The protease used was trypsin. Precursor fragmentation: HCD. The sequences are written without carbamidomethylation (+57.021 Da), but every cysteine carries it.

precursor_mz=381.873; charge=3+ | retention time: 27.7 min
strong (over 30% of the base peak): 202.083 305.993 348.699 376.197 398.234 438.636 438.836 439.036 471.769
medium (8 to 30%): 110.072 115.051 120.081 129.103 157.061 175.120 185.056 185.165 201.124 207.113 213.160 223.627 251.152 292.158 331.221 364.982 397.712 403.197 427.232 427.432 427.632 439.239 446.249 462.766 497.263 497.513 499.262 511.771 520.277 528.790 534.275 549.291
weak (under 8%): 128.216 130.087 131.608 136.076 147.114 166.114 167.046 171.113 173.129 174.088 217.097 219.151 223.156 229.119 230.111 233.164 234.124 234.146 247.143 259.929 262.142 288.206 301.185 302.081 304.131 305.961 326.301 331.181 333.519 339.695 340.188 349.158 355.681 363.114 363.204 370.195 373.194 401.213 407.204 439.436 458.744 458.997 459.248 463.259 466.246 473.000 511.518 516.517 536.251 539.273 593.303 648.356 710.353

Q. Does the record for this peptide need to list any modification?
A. Yes. Modification list: deamidation on N7.

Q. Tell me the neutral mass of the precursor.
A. In daltons, 1142.597, from (m/z − 1.00728) × 3.

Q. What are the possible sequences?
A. SNFVLHN[+0.9840]RR
How sure: 99%

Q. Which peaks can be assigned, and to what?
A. y7++ = 471.769, y5++ = 348.699, b2 = 202.083, y6++ = 398.234, parent-NH3+++ = 376.197, F immonium = 120.081, int(VL-CO) = 185.165, y3++ = 223.627, y3 = 446.249, y1 = 175.120, y4++ = 292.158, y8++ = 528.790, int(VL) = 213.160, H immonium = 110.072, int(LH) = 251.152, y8-NH3++ = 520.277, y2 = 331.221, b2-NH3 = 185.056, y7-NH3++ = 463.259, a2 = 174.088, y5-NH3++ = 340.188, b7++ = 407.204, int(FV) = 247.143, int(FV-CO) = 219.151, int(LH-CO) = 223.156, y2++ = 166.114

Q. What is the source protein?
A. Zinc finger protein 264 (ZNF264, O43296), residues 300 to 308.

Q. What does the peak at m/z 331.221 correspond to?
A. m/z 331.221 represents y2, namely the last 2 residues (RR), charge 1+.

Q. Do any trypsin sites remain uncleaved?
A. Missed cleavages: 1; C-terminal to R8.

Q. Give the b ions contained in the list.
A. b2 and b7.